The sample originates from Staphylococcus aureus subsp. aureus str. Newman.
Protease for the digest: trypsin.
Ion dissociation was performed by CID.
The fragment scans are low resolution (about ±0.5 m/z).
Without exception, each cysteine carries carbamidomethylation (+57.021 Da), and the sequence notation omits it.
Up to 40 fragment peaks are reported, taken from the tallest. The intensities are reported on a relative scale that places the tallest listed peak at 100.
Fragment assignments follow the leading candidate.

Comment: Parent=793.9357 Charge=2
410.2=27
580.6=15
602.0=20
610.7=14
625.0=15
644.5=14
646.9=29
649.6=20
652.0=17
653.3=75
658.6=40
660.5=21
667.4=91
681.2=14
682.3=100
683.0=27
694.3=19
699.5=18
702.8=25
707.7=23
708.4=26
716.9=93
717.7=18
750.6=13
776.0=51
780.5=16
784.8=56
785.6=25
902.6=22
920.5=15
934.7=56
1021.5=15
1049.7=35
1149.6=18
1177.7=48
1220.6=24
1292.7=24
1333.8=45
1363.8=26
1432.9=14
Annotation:
* 667.4 = y6
* 934.7 = y8
* 1049.7 = y9
* 1177.7 = y10
* 1292.7 = y11
* 646.9 = y11++
* 1363.8 = y12
* 682.3 = y12++
* 750.6 = y13++
* 410.2 = b4
* 653.3 = b6
* 920.5 = b8
* 1021.5 = b9
* 1149.6 = b10
* 1220.6 = b11
* 1333.8 = b12
* 1432.9 = b13
* 716.9 = b13++
* 780.5 = y7-H2O
* 784.8 = precursor-H2O++
Matches: {"SK[Label:13C(6)15N(2)]ADQDK[Label:13C(6)15N(2)]MTQALVK[Label:13C(6)15N(2)]": 0.99}
Formula: C47[13C]18H115N13[15N]6O23S; Theoretical neutral mass: 1585.8560 Da; Precursor error: +0.5 ppm; Share of listed intensity explained: 65%; Backbone bonds with an ion: 12 of 13; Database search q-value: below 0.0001; Protein: Elongation factor G (fusA, A6QEJ9); Protein's organism: Staphylococcus aureus